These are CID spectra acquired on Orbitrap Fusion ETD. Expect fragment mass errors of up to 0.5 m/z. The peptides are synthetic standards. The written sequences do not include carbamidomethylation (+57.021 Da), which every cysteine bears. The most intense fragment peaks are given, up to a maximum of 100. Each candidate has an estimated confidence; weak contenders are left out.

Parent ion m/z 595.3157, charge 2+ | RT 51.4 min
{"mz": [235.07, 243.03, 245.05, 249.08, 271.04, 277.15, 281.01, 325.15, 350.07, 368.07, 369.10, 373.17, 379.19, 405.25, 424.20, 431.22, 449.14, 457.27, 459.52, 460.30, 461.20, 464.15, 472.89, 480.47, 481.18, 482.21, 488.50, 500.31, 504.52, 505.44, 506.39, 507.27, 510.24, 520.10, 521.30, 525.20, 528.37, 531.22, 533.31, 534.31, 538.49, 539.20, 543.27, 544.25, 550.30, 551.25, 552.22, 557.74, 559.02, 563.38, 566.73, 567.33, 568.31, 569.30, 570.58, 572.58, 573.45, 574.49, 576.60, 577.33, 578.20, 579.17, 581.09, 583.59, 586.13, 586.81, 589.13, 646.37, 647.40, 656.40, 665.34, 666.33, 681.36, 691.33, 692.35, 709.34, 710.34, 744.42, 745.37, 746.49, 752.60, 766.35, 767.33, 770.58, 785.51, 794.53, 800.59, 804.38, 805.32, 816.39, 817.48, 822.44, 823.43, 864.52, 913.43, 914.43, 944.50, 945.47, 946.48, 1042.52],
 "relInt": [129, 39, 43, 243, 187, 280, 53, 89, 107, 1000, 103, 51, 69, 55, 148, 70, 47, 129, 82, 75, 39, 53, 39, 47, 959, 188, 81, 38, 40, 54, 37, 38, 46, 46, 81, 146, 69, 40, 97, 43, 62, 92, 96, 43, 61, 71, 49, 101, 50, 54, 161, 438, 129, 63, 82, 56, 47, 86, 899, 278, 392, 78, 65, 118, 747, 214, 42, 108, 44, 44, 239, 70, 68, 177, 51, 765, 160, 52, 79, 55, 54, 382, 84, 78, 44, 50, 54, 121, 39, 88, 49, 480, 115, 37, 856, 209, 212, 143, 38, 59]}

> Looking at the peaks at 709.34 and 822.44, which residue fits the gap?
The residue matching the gap of 113.10 is leucine or isoleucine (L/I), residue mass 113.08.

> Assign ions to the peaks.
368.07	y3
481.18	y4
913.43	y8
709.34	b6
586.13	precursor-H2O^2
822.44	b7
578.20	b5-H2O
766.35	y7
277.15	b2
249.08	a2
665.34	y6
914.43	y8 isotope
482.21	y4 isotope
271.04	y2
691.33	b6-H2O
710.34	b6 isotope
424.20	b3
525.20	b4
457.27	y8^2
804.38	b7-H2O
823.43	b7 isotope
350.07	y3-H2O
369.10	y3 isotope
767.33	y7 isotope
579.17	b5-H2O isotope
666.33	y6 isotope
681.36	a6
692.35	b6-H2O isotope
805.32	b7-H2O isotope
507.27	b4-H2O

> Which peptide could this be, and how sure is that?
YLFTALLPHD (0.99)

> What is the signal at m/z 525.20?
The peak at m/z 525.20 is the ion b4, which here means the first 4 residues (YLFT), charge 1+.

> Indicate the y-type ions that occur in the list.
y2, y3, y4, y6, y7 and y8.

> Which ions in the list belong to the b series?
b2, b3, b4, b6 and b7.